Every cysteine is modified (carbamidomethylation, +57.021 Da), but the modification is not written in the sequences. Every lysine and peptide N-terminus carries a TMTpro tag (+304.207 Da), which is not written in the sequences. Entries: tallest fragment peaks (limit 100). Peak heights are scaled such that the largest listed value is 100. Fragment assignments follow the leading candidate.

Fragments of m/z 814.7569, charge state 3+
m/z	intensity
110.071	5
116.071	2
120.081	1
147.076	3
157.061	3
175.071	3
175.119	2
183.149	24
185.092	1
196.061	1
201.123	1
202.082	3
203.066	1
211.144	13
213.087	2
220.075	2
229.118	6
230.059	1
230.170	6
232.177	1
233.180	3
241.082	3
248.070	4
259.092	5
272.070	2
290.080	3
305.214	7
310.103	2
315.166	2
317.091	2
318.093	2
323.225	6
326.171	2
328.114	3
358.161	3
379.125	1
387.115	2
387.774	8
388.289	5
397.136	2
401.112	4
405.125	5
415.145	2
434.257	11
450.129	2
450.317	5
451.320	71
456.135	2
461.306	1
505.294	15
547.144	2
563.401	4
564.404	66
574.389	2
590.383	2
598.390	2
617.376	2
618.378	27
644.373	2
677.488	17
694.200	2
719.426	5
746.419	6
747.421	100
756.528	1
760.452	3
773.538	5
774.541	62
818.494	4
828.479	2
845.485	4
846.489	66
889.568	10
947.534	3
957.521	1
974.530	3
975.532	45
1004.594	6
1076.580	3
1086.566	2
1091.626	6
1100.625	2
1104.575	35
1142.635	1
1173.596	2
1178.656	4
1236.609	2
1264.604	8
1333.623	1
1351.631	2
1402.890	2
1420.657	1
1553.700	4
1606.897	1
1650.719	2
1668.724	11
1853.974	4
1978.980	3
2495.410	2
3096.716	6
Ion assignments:
ion	m/z
int. SS-CO	147.076
int. SS-H2O	157.061
int. SS	175.071
int. PI-CO	183.149
int. DP-CO	185.092
int. EV-CO	201.123
int. SD	203.066
int. PI	211.144
int. DP	213.087
int. CS-CO	220.075
int. EV	229.118
int. CS-H2O	230.059
int. EE-H2O	241.082
int. CS	248.070
int. EE	259.092
int. EC-H2O	272.070
int. EC	290.080
whole tag	305.214
int. SDD	318.093
int. DPI	326.171
int. DDP	328.114
int. EVE	358.161
y4²⁺	387.774
int. SSDD	405.125
int. SDDP	415.145
b1	434.257
int. CSSD	450.129
y1	451.320
b2	505.294
y2	564.404
a3	590.383
b3	618.378
y3	677.488
a4	719.426
b4	747.421
y4-H2O	756.528
y4	774.541
a5	818.494
b5-H2O	828.479
b5	846.489
y5	889.568
a6	947.534
b6-H2O	957.521
b6	975.532
y6	1004.594
a7	1076.580
b7-H2O	1086.566
y7	1091.626
b7	1104.575
y8	1178.656
a8	1236.609
b8	1264.604
b9-H2O	1333.623
b9	1351.631
b10-H2O	1420.657
b11	1553.700
b12-H2O	1650.719
b12	1668.724
Match: EALEVEECSSDDPIIK 0.99
Chemical formula: C92[13C]14H174N20[15N]4O38S
Share of listed intensity explained: 86%
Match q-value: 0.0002
Species: Rattus norvegicus
Measured neutral mass: 2441.249 Da
Order not shown by the fragments: none

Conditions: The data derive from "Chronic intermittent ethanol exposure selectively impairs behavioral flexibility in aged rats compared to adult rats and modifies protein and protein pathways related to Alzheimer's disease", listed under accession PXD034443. The origin of the sample is Rattus norvegicus. Sample details: material: hippocampus; time: aged (70 weeks old at start); tmt mix: ethanol gavage and water gavage rats; fraction: 8. Protease: trypsin. The peptides were measured on Q Exactive HF.